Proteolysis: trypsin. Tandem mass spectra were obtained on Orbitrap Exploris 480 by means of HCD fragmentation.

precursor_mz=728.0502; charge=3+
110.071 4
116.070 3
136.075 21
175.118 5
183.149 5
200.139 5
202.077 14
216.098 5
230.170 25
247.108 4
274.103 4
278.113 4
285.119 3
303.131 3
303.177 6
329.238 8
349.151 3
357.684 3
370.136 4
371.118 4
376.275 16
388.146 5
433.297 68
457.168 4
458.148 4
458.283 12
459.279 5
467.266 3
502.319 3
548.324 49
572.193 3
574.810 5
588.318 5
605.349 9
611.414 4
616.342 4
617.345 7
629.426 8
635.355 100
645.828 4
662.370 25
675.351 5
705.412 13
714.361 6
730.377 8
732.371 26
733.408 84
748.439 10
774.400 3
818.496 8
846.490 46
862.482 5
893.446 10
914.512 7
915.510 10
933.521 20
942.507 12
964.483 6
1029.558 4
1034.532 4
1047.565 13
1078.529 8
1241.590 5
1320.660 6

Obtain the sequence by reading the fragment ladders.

The precursor ion (m/z 728.0502, charge 3+) has a neutral mass of 2181.129 Da.

y ions in order from the C-terminus, measured from water plus a proton (19.018):
y1 376.275: +357.257 = K(+229.16)
y2 433.297: +57.022 = G
y3 548.324: +115.027 = possibly D
y4 635.355: +87.031 = S
y5 748.439: +113.084 = L/I
y6 862.482: +114.043 = N
y8 1034.532: +172.050 = a gap, perhaps D + G
Subtract the last y ion from the whole peptide (MH+): 1147.60 = an unresolved gap

b series read N-terminus first; origin at a proton (1.007):
b1 329.238: +328.231 = V with the terminal +229.16
b2 458.283: +129.045 = E
b3 605.349: +147.066 = F
b4 662.370: +57.021 = G
b5 733.408: +71.038 = A
b6 846.490: +113.082 = L/I
b7 933.521: +87.031 = S
b8 1047.565: +114.044 = N
b? 1320.660: +273.095 = a gap, perhaps C(+57.02) + L/I, or S + W

The complement of y 1034.532 lies 101.05 from b 1047.565: T

Reading, N- to C-terminus: [TMT6plex]-VEFGALSNT[gap 172.050]NLS[gap 115.027]GK[TMT6plex] (unresolved stretches are given as masses). L = Leu or Ile.

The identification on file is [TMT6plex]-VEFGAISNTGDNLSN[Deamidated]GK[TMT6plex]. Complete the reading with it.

Gap 172.050 -> GD (172.048)
Gap 115.027 -> N[Deamidated] (115.027)
Its calculated mass is 2181.132 Da, and the precursor gives 2181.129.

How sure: 99%
Fragment annotation: int NT at 216.098, intact tag at 230.170, int TGD at 274.103, int SNT-H2O at 285.119, int SNT at 303.131, b(1) at 329.238, y(1) at 376.275, int NTGD at 388.146, y(2) at 433.297, b(2) at 458.283, y(3) at 548.324, b(3) at 605.349, y(4)-H2O at 617.345, y(4) at 635.355, b(4) at 662.370, a(5) at 705.412, b(5) at 733.408, y(5) at 748.439, a(6) at 818.496, b(6) at 846.490, y(6) at 862.482, b(7)-H2O at 915.510, b(7) at 933.521, b(8)-H2O at 1029.558, y(8) at 1034.532, b(8) at 1047.565, b(11) at 1320.660